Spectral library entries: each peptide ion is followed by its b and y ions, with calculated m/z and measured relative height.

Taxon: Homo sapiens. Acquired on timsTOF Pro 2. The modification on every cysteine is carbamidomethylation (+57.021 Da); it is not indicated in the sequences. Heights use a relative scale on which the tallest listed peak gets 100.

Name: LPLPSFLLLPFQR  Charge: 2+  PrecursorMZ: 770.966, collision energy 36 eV
324.228 100 b3,
547.299 43 y4,
655.381 39 b6,
660.383 81 y5,
1217.704 11 y10

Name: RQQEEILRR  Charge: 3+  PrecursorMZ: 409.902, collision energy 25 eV
279.198 59 y4++,
285.167 88 b2,
331.220 52 y2,
343.719 48 y5++,
408.240 86 y6++,
413.226 15 b3,
444.304 33 y3,
527.294 64 b8++,
536.299 100 y8++,
542.268 84 b4,
671.311 34 b5,
686.431 21 y5

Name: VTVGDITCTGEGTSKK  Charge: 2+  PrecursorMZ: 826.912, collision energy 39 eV
357.213 100 b4,
463.287 26 y4,
472.240 47 b5,
520.309 41 y5,
585.324 53 b6,
649.352 30 y6,
686.372 23 b7,
807.421 83 y8,
967.451 58 y9,
1068.499 51 y10,
1181.583 27 y11,
1296.610 12 y12,
1353.631 37 y13

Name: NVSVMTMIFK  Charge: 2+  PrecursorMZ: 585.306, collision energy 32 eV
294.181 74 y2,
407.265 100 y3,
531.260 28 b5,
538.306 12 y4,
639.353 59 y5,
763.348 12 b7,
770.394 25 y6,
869.462 45 y7,
956.494 76 y8

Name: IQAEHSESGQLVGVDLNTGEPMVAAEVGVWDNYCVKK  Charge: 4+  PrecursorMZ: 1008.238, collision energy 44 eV
442.230 21 b4,
470.212 38 b9++,
534.241 44 b10++,
590.783 99 b11++,
640.318 100 b12++,
666.321 23 b6,
668.828 23 b13++,
775.876 44 b15++,
811.413 23 y6,
819.901 20 y14++,
939.417 18 b9,
983.482 9 y17++,
1067.475 10 b10,
1076.514 22 y19++,
1081.522 33 b21++,
1112.519 25 y8,
1127.038 57 y20++,
1180.559 9 b11,
1184.059 50 y21++,
1232.095 21 b24++,
1240.601 17 y22++,
1267.613 8 b25++,
1268.609 8 y10,
1279.628 34 b12,
1298.115 31 y23++,
1336.649 37 b13,
1367.678 30 y11,
1376.159 24 y25++,
1552.753 9 b30++,
1574.776 50 y29++,
1638.794 10 y14,
1663.829 33 b16

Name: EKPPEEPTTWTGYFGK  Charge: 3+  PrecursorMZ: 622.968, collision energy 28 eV
351.203 29 y3,
514.266 79 y4,
571.287 100 y5,
579.285 29 y10++,
672.335 85 y6,
710.336 27 b6,
756.854 88 y13++,
858.414 67 y7,
959.462 13 y8,
1060.510 79 y9

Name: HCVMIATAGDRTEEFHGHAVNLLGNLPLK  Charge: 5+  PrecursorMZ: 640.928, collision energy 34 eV
298.097 24 b2,
357.250 19 y3,
397.165 26 b3,
470.334 19 y4,
528.206 38 b4,
584.377 36 y5,
641.290 27 b5,
641.398 100 y6,
712.327 7 b6,
754.482 21 y7,
867.566 25 y8,
928.414 5 b16++,
956.925 16 b17++,
1060.973 28 b19++,
1288.774 5 y12,
1313.609 12 b12

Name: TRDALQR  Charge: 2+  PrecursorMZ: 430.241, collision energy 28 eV
258.156 23 b2,
303.178 33 y2,
373.183 31 b3,
416.262 31 y3,
444.220 72 b4,
487.299 81 y4,
557.304 59 b5,
602.326 100 y5,
685.363 52 b6

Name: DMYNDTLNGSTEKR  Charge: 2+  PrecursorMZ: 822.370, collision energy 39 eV
303.214 30 y2,
410.138 26 b3,
432.257 27 y3,
524.181 81 b4,
533.304 38 y4,
620.336 100 y5,
639.208 12 b5,
677.358 46 y6,
740.256 66 b6,
791.401 11 y7,
904.485 40 y8,
1005.532 37 y9,
1120.559 32 y10,
1234.602 67 y11,
1341.526 62 b12,
1397.666 26 y12

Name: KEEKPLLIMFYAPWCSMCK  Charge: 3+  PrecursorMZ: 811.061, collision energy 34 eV
307.143 75 y2,
387.187 59 b3,
419.755 65 b7++,
438.184 63 y3,
476.297 11 b8++,
484.693 96 y7++,
515.282 11 b4,
520.212 75 y8++,
525.216 14 y4,
541.818 61 b9++,
615.352 100 b10++,
675.277 37 y10++,
685.247 49 y5,
696.883 44 b11++,
732.402 61 b12++,
838.503 52 b7,
871.326 22 y6,
951.587 43 b8,
968.379 59 y7,
997.499 12 b16++,
1039.416 35 y8,
1063.020 68 b17++,
1082.628 13 b9,
1152.040 43 y18++,
1202.479 42 y9,
1229.696 24 b10,
1349.548 53 y10,
1463.797 47 b12